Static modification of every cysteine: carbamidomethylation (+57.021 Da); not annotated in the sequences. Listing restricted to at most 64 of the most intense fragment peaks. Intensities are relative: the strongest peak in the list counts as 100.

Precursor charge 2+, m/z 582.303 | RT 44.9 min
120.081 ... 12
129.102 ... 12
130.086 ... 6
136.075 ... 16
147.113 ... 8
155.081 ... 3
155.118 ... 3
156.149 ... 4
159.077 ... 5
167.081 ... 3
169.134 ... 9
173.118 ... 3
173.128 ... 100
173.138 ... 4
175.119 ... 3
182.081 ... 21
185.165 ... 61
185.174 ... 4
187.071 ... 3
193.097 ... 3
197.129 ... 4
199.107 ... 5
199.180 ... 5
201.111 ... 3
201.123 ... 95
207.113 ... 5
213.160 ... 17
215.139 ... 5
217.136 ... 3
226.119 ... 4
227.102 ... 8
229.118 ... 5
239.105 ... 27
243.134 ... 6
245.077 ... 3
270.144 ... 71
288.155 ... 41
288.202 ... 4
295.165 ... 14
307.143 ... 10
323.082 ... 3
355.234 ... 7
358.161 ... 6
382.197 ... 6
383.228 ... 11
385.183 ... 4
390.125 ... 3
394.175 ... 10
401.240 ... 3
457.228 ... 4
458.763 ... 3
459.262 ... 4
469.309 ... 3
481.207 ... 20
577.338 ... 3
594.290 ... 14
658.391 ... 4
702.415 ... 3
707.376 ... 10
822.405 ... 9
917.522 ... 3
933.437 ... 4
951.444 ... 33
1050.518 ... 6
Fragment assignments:
y1-H2O 129.10
y1-NH3 130.09
y1 147.11
a2 185.17
b2 213.16
internal LSS-H2O 270.14
internal LSS 288.16
y2 307.14
internal EDI 358.16
y3 394.18
internal ILSS 401.24
b4 457.23
y4 481.21
y5 594.29
y6 707.38
y7 822.41
y8-H2O 933.44
y8 951.44
y9 1050.52
Candidates:
- LVEDILSSCK - very strong
Mods: only the fixed ones
Intensity explained: 43%
Bonds covered: 9 of 9
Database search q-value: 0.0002

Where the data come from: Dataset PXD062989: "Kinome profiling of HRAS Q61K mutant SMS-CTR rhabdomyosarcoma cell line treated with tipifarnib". Derived from Homo sapiens. Sample details: strain: SMS-CTR; material: rhabdomyosarcoma cell line; genotype: HRAS Q61K mutant; extract: multiplexed kinase inhibitor bead enrichment. The protein sample was treated with trypsin for digestion. Recorded with HCD fragmentation (instrument: Q Exactive HF).